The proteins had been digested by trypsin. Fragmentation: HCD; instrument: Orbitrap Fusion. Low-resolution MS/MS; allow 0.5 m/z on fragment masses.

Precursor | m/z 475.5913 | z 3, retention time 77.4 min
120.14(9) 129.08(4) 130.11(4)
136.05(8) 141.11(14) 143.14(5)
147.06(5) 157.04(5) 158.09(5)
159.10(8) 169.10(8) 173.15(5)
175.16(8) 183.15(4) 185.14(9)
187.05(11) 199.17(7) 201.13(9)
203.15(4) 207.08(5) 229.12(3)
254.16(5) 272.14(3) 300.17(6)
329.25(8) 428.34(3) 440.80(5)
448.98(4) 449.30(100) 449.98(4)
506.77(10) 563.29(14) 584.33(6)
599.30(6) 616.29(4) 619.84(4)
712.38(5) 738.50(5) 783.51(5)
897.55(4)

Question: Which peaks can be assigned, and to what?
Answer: 159.10 -> a2, 169.10 -> b2-18, 175.16 -> y1, 187.05 -> b2, 272.14 -> a3, 300.17 -> b3, 329.25 -> y3, 449.30 -> y8^2+, 506.77 -> y9^2+, 563.29 -> y10^2+, 599.30 -> y5-17, 616.29 -> y5, 619.84 -> y11^2+, 897.55 -> y8

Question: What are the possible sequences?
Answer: ADILDPALMRPGR [99%]

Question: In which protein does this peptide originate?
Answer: AAA+ ATPase domain-containing protein (AB1Y20_008392, A0AB34ITP7), residues 434 to 446.